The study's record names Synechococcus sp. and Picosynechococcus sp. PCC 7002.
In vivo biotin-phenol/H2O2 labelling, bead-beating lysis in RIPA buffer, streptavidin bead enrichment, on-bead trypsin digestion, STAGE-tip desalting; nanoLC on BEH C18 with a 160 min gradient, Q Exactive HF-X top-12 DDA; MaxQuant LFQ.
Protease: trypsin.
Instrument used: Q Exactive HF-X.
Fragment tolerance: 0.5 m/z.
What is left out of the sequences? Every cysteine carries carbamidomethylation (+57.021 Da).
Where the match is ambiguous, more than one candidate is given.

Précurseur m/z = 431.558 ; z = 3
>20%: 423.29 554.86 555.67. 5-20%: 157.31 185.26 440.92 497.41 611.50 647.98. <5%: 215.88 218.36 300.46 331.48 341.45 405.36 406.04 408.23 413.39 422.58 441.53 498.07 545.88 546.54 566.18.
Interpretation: ALDLAAEYDRR
Certainty: 0.99
Elemental formula: C55H89N17O19
Theoretical neutral mass: 1291.6521 Da
Neutral mass: 1291.652 Da
Explained peaks:
ion	m/z
y(6)^2	405.36
y(7)^2	440.92
y(8)^2	497.41
y(9)^2	554.86
y(10)^2	611.50
y(10)^3	408.23
b(2)	185.26
b(3)	300.46
a(2) or y(1)-18	157.31